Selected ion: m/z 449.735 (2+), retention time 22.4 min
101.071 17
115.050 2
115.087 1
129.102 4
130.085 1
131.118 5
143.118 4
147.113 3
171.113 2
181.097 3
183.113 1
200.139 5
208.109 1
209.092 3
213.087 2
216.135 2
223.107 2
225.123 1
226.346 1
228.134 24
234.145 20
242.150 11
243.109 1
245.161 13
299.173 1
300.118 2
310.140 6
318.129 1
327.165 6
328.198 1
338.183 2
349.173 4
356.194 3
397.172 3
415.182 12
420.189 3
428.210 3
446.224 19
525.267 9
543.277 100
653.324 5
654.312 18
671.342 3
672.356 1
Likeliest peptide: GGLQPPDSK (confidence 0.99)
Matched intensity: 85%
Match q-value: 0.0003
Protein's organism: Homo sapiens
Stretches of unproven order: none
Ion assignments:
101.071 17 imm Q
115.050 2 b2
115.087 1 ?
129.102 4 y1-H2O
130.085 1 y1-NH3
131.118 5 ?
143.118 4 int GL-CO
147.113 3 y1
171.113 2 int GL
181.097 3 ?
183.113 1 ?
200.139 5 a3
208.109 1 ?
209.092 3 ?
213.087 2 int PD
216.135 2 y2-H2O
223.107 2 ?
225.123 1 ?
226.346 1 ?
228.134 24 b3
234.145 20 y2
242.150 11 int LQ
243.109 1 ?
245.161 13 ?
299.173 1 int GLQ
300.118 2 int PDS
310.140 6 int PPD
318.129 1 ?
327.165 6 y6-H2O 2+
328.198 1 a4
338.183 2 b4-H2O
349.173 4 y3
356.194 3 b4
397.172 3 int PPDS
415.182 12 ?
420.189 3 ?
428.210 3 y4-H2O
446.224 19 y4
525.267 9 y5-H2O
543.277 100 y5
653.324 5 y6-H2O
654.312 18 y6-NH3
671.342 3 y6
672.356 1 ?

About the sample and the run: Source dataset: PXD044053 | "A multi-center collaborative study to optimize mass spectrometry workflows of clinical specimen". The sample was obtained from Homo sapiens. Peptides were generated by digestion with trypsin. Frag. method: HCD.